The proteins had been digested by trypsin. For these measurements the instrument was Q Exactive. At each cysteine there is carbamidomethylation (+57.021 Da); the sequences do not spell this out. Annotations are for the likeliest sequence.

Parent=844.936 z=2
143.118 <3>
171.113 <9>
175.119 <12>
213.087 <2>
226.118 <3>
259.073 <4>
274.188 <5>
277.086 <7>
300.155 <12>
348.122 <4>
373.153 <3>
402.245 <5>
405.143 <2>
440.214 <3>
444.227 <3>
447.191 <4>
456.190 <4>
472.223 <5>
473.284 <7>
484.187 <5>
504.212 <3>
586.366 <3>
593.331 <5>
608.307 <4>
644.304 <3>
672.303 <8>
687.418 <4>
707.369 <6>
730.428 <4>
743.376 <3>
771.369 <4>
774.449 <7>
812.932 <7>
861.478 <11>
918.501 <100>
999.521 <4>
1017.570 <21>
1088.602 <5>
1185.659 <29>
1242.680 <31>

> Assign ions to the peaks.
175.119,y1+
274.188,y2+
402.245,y3+
473.284,y4+
586.366,y5+
687.418,y6+
774.449,y7+
861.478,y8+
918.501,y9+
1017.570,y10+
1088.602,y11+
1185.659,y12+
593.331,y12++
1242.680,y13+
171.113,b2+
300.155,b3+
447.191,b4+
504.212,b5+
672.303,b7+
771.369,b8+
440.214,b5-CH4SO+
608.307,b7-CH4SO+
707.369,b8-CH4SO+
143.118,a2+
644.304,a7+
743.376,a8+
812.932,prec-CH4SO++
226.118,int(GPA)
259.073,int(EM[Oxidation]-H2O)
277.086,int(EM[Oxidation])
348.122,int(AEM[Oxidation])
373.153,int(M[Oxidation]GPA)
405.143,int(AEM[Oxidation]G)

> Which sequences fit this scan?
* VAEM[Oxidation]GPAVGSSTLAQVR [almost certain, 99%]

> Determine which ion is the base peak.
m/z 918.501 = y9+; the last 9 residues (GSSTLAQVR), charge 1+.

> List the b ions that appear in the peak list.
b2, b3, b4, b5, b7 and b8.

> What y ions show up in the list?
y1, y2, y3, y4, y5, y6, y7, y8, y9, y10, y11, y12 and y13.